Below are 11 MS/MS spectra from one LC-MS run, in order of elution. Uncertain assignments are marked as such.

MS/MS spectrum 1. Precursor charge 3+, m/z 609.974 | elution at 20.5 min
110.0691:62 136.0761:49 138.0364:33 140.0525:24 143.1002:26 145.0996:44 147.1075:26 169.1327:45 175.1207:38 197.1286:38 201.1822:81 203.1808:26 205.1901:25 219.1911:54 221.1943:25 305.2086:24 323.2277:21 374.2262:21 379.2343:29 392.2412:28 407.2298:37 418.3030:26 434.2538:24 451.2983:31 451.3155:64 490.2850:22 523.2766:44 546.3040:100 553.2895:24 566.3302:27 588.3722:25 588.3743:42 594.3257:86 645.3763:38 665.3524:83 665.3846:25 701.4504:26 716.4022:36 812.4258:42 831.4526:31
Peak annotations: y1 (175.1207) | y6 (546.3040) | y7 (645.3763) | y8 (716.4022) | b1 (392.2412) | b2 (523.2766) | b3 (594.3257) | b4 (665.3524) | b5 (812.4258) | a3 (566.3302)
Shortlist:
#1 (itraq8)-SMAAFNAN(deam)AVGVGSAR 0.55
#2 (itraq8)-SMAAFNANAVGVGSAR via the M+1 peak 0.20
#3 (itraq8)-SMAAFN(deam)ANAVGVGSAR 0.20

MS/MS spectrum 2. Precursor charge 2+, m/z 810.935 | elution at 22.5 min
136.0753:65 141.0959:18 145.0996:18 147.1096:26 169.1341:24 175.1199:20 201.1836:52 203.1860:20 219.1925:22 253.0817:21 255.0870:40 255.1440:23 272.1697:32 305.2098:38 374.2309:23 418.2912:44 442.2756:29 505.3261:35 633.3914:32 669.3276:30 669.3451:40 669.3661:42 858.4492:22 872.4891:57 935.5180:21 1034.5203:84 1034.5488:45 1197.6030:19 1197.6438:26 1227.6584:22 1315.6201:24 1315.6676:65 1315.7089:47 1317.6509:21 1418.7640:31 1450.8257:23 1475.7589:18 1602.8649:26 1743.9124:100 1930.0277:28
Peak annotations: y1 (175.1199) | y2 (272.1697) | y4 (442.2756) | y8 (858.4492) | y12 (1227.6584) | b2 (505.3261) | y2-17 (255.1440) | cleaved tag (305.2098)
Shortlist:
#1 (itraq8)-SLNAAVMGEGLPR via the M+2 peak 0.85
Molecular formula: C62[13C]7H119N20[15N]O21S; Calculated monoisotopic mass: 1617.8815 Da; Bond coverage: 6 of 12

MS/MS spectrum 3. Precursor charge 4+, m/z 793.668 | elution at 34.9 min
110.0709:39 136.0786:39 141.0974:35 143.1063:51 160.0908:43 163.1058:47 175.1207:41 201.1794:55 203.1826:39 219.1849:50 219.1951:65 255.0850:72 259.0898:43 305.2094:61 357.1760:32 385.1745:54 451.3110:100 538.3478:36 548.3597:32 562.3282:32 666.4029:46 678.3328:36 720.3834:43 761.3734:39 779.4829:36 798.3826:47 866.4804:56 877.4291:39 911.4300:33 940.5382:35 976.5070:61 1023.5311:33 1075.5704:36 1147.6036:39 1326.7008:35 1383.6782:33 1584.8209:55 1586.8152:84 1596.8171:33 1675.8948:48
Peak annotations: y1 (451.3110) | y3 (666.4029) | y4 (779.4829) | y18^2 (1147.6036) | b5 (678.3328) | b7 (877.4291) | b8 (976.5070) | b9 (1075.5704) | b14 (1596.8171) | H immonium (110.0709) | cleaved tag (305.2094)
Shortlist:
#1 (itraq8)-GDGSGAQVVAHELAHSWTGNLITNK(itraq8) via the M+1 peak 0.70
#2 (itraq8)-GDGSGAQVVAHELAHSWTGN(deam)LITNK(itraq8) 0.15
The extra dalton could be deamidation or an isotope peak.

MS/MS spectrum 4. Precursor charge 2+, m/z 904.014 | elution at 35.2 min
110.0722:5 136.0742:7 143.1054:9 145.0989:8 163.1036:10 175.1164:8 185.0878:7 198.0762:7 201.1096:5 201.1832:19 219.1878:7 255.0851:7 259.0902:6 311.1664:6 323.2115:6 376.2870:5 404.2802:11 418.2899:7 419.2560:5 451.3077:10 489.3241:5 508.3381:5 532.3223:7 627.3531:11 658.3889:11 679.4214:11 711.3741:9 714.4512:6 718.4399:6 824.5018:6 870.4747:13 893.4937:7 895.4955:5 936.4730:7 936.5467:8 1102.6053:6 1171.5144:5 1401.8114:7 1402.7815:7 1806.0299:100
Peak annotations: y1 (175.1164) | y6 (658.3889) | y8 (870.4747) | precursor-17^2 (895.4955) | Y immonium (136.0742)
Shortlist:
#1 (itraq8)-SYGVLIPDQ(deam)GIALR 0.55

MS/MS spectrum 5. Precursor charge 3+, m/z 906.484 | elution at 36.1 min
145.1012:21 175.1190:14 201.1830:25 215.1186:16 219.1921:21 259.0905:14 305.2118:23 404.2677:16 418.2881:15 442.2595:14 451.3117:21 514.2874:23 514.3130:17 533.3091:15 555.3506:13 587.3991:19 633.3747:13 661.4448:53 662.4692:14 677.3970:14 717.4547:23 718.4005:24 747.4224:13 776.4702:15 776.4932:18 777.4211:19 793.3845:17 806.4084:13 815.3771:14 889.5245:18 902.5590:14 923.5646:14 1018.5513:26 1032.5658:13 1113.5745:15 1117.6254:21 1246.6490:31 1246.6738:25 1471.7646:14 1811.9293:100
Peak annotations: y1 (451.3117) | y3 (661.4448) | y4 (776.4932) | y5 (923.5646) | b2 (555.3506) | b7 (1117.6254) | b8 (1246.6738) | cleaved tag (305.2118)
Shortlist:
#1 (itraq8)-HLYIATNEPDTSFFDPLK(itraq8) via the M+1 peak 0.90
Molecular formula: C112[13C]14H190N28[15N]2O36; Calculated monoisotopic mass: 2715.4369 Da; Bond coverage: 7 of 17

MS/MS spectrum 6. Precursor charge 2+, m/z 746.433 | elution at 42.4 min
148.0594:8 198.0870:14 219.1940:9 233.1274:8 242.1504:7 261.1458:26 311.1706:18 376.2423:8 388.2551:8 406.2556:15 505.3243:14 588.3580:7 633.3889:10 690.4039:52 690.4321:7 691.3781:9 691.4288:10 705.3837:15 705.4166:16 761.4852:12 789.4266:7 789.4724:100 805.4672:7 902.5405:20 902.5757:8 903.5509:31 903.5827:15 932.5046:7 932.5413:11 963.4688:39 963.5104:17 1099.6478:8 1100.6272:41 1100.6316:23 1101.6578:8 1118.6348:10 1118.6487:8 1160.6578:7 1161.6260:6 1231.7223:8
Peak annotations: y1 (148.0594) | y2 (261.1458) | b1 (406.2556) | b2 (505.3243) | b4 (633.3889) | b5 (690.4039) | b6 (789.4724) | b7 (902.5757) | b9 (1118.6348) | b10 (1231.7223) | b9-18 (1100.6272)
Shortlist:
#1 (itraq8)-TVGAGVIQ(deam)SIIE 0.60
#2 (itraq8)-TVGAGVIQSIIE via the M+1 peak 0.05
The extra dalton could be deamidation or an isotope peak.

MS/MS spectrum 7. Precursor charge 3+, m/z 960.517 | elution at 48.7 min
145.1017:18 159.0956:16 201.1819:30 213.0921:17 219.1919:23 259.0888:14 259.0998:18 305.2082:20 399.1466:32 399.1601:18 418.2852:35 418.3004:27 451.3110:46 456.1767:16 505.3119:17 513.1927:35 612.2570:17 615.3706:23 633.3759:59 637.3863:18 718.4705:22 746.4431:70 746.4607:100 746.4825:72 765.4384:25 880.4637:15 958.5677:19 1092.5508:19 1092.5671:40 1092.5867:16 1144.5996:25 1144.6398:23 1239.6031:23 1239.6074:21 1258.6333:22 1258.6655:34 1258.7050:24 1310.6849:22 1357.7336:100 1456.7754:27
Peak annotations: y1 (451.3110) | y2 (637.3863) | y4 (765.4384) | y5 (880.4637) | y7 (1092.5671) | y8 (1239.6074) | y9 (1310.6849) | b1 (418.3004) | b2 (505.3119) | b3 (633.3759) | b4 (746.4607) | b6 (958.5677) | b8 (1144.5996) | b9 (1258.6655) | b10 (1357.7336) | b11 (1456.7754) | b3-18 (615.3706) | a4 (718.4705) | int(PDAN(deam)) (399.1466) | int(PDAN(deam)NV) (612.2570) | cleaved tag (305.2082)
Shortlist:
#1 (itraq8)-LSQLPDAN(deam)NVVIAFPDDGAWK(itraq8) 0.95
Molecular formula: C117[13C]14H203N31[15N]2O39; Calculated monoisotopic mass: 2878.5326 Da; Bond coverage: 16 of 20

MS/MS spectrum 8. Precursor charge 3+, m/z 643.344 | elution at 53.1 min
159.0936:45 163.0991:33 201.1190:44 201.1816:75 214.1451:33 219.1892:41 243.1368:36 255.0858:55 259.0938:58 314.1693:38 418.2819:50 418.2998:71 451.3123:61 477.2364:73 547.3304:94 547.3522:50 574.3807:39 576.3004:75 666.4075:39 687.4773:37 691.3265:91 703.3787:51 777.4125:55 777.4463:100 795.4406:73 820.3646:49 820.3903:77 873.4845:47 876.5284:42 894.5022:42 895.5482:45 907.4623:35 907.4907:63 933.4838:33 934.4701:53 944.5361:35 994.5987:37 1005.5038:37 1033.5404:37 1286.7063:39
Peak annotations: y4 (477.2364) | y5 (576.3004) | y6 (691.3265) | y7 (820.3646) | b1 (418.2998) | b2 (547.3304) | b4 (795.4406) | b5 (894.5022) | b4-18 (777.4463) | a3 (666.4075)
Shortlist:
#1 (itraq8)-LEFTVVLEDVTSNR via the M+2 peak 0.99
Molecular formula: C78[13C]7H140N21[15N]O28; Calculated monoisotopic mass: 1925.0413 Da; Bond coverage: 8 of 13

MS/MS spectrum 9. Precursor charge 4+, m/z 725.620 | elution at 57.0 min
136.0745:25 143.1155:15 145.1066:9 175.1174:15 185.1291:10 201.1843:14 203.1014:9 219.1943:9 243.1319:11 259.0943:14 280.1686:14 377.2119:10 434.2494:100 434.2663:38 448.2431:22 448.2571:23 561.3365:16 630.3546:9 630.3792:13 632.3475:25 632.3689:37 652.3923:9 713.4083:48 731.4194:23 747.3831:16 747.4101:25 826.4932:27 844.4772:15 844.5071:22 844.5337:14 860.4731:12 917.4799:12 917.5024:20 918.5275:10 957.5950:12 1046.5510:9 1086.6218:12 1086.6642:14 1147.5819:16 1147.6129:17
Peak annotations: y1 (175.1174) | y3 (377.2119) | y4 (448.2571) | y5 (561.3365) | y6 (632.3689) | y7 (747.4101) | y8 (860.4731) | y9 (917.5024) | y10 (1046.5510) | y11 (1147.5819) | b1 (434.2494) | b3 (630.3792) | b4 (731.4194) | b5 (844.5071) | b6 (957.5950) | b7 (1086.6218) | b4-18 (713.4083) | b5-18 (826.4932) | int(AI) (185.1291) | int(TT) (203.1014) | int(LE) (243.1319) | Y immonium (136.0745)
Shortlist:
#1 (itraq8)-EPVTLLEYSMNAVTEGIDAIATTR via the M+1 peak 0.50
#2 (itraq8)-EPVTLLEYSMN(deam)AVTEGIDAIATTR 0.45
The extra dalton could be deamidation or an isotope peak.

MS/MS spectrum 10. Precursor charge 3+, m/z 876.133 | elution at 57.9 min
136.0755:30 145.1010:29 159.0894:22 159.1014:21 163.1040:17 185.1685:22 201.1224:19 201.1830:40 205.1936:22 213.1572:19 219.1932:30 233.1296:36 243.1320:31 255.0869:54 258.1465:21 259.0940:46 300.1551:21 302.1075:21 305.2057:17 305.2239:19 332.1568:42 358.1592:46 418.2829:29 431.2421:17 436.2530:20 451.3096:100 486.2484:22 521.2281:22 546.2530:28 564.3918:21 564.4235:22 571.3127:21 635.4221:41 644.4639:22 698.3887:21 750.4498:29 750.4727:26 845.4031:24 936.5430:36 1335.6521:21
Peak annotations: y1 (451.3096) | y2 (564.3918) | y3 (635.4221) | y4 (750.4727) | y5 (936.5430) | b2 (213.1572) | b12 (1335.6521) | a2 (185.1685) | int(GLE) (300.1551) | int(PYA) (332.1568) | int(IED) (358.1592) | int(PYAVD) (546.2530) | Y immonium (136.0755) | W immonium (159.0894)
Shortlist:
#1 LVIEDYPYAVDGLEIWDAIK(itraq8) 0.85
Molecular formula: C117[13C]7H188N25[15N]O36; Calculated monoisotopic mass: 2625.3885 Da; Bond coverage: 7 of 19

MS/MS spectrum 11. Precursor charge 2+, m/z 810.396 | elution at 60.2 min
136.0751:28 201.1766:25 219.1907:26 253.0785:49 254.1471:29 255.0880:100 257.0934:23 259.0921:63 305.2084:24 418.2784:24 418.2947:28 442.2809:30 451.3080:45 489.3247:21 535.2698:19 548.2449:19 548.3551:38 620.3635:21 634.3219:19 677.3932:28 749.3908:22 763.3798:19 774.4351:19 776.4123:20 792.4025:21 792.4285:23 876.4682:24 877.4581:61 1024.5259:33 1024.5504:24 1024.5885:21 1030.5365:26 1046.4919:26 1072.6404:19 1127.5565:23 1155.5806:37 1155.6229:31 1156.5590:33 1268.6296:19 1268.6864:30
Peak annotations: b4 (792.4285) | b4-18 (774.4351)
Shortlist:
#1 (itraq8)-AMRELPDDDPR via the M+1 peak 0.30

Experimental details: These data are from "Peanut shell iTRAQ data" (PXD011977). The material is from Arachis hypogaea. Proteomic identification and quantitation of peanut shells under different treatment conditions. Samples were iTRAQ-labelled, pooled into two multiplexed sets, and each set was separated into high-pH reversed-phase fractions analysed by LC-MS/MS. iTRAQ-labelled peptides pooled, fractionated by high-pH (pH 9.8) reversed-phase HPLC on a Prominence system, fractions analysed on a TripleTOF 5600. Recorded for this sample: run type: fraction series; material: shell; extract: high-pH reversed-phase peptide fraction; itraq channels: mixed treatment conditions. Digested with trypsin. These spectra were measured on TripleTOF 5600.